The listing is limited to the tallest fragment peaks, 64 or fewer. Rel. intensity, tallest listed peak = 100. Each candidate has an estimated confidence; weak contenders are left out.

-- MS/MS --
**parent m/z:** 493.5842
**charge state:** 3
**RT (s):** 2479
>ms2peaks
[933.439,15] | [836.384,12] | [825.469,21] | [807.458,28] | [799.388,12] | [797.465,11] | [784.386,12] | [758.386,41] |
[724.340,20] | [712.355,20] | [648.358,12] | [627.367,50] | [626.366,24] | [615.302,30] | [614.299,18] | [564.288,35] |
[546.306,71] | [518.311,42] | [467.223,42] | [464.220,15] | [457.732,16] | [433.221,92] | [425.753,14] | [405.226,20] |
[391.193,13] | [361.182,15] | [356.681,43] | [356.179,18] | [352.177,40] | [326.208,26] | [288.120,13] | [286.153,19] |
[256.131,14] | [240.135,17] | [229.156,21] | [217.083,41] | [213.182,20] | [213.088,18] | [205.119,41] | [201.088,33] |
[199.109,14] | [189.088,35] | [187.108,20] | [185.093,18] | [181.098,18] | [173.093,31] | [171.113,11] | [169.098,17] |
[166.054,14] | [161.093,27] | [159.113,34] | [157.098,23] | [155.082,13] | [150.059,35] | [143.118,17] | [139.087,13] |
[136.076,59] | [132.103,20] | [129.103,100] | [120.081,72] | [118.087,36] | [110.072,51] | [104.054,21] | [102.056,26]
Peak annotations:
mz,ion
150.059,y1 +M
464.220,y4 +KDA
361.182,y6(2+) +EK
836.384,y7 +D
933.439,y8 +P
467.223,y8(2+)
286.153,b2 +RE
433.221,b3 +F
546.306,b4 +I
758.386,b6 +PD
352.177,y6-H2O(2+)
405.226,a3
518.311,a4
102.056,imm(E)
104.054,imm(M)
120.081,imm(F)
Interpretation: REFIPDEKKDAM (99%)
Elemental formula: C64H103N17O21S
Calculated monoisotopic mass: 1477.7235 Da
Error: +4.9 ppm
Explained intensity: 32%
Bonds covered: 7 of 11
Source protein: Nuclear factor interleukin-3-regulated protein (NFIL3, Q16649)
Residues: 64-75
Protein's organism: Homo sapiens
Stretches of unproven order: R1-E2, E7-K8, K9-A11

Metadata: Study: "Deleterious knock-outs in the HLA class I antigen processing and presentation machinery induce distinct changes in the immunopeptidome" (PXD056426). Derived from Homo sapiens. Protease digestion: not performed. Instrument and fragmentation method: Q Exactive HF, HCD.